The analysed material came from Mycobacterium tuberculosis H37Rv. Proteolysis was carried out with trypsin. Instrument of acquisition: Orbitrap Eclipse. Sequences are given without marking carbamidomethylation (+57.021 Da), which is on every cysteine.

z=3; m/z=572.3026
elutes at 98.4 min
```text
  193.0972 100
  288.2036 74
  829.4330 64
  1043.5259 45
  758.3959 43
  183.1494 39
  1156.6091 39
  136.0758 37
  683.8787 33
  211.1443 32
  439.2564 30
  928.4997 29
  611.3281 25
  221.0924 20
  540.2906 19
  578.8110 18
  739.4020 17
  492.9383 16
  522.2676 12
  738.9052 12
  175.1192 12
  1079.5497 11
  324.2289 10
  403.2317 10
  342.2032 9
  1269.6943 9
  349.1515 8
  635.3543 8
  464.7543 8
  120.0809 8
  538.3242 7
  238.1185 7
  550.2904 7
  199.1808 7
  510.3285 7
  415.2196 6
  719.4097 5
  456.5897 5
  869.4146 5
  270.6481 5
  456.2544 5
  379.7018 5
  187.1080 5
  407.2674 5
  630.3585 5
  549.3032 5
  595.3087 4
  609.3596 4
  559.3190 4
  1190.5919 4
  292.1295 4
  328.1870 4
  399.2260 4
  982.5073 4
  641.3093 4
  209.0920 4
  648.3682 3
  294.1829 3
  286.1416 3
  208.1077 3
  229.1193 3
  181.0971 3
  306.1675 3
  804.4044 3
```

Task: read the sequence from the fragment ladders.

From precursor m/z 572.3026 and charge 3+, the neutral mass comes to 1713.886 Da.

The y series is read from the C-terminus and starts from water plus a proton (19.018):
y1 175.1192: +156.1014 = R
y2 288.2036: +113.0844 = L/I
y3 403.2317: +115.0281 = D
y4 540.2906: +137.0589 = H
y5 611.3281: +71.0375 = A
y6 758.3959: +147.0678 = F
y7 829.4330: +71.0371 = A
y8 928.4997: +99.0667 = V
y9 1043.5259: +115.0262 = D
y10 1156.6091: +113.0832 = L/I
y11 1269.6943: +113.0852 = L/I
What remains between the final y ion and the whole peptide (MH+)? 445.20 = a stretch that the mass alone does not identify

In the b series, reading runs from the N-terminus and begins at a proton (1.007):
b2 221.0924: +220.0851 = a mass that would fit G + Y
b3 349.1515: +128.0591 = Q

Joining the ladders at b 349.1515 and y 1269.6943: 97.05 = P

These steps get as far as <gap 220.0851>QPLLDVAFAHDLR, leaving the gaps open. Mass does not tell L from I, so L stands for either.

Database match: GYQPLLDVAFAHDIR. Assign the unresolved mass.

- GY: calculated 220.085, observed 220.0851
Peptide mass: 1713.884 Da (calculated).

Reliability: 99%
Fragment assignments: y1 +R (175.12), y2 +I (288.20), y3 +D (403.23), y4 +H (540.29), y4++ (270.65), y5 +A (611.33), y5++ (306.17), y6 +F (758.40), y6++ (379.70), y7 +A (829.43), y7++ (415.22), y8 +V (928.50), y8++ (464.75), y9 +D (1043.53), y9++ (522.27), y10 +L (1156.61), y10++ (578.81), y11 +L (1269.69), y11++ (635.35), y12++ +P (683.88), y12+++ (456.25), b2 +GY (221.09), b3 +Q (349.15), y13-H2O++ (738.91), y13-NH3++ (739.40), a2 (193.10), internal PL-CO (183.15), internal PL (211.14), internal LD (229.12), internal DVA (286.14), internal YQ (292.13), internal PLL (324.23), internal LDV (328.19), internal LLD (342.20), internal LDVA (399.23), internal PLLD (439.26), internal PLLDV (538.32), internal PLLDVA (609.36), imm F (120.08), imm Y (136.08), y12+++ iso1 (456.59)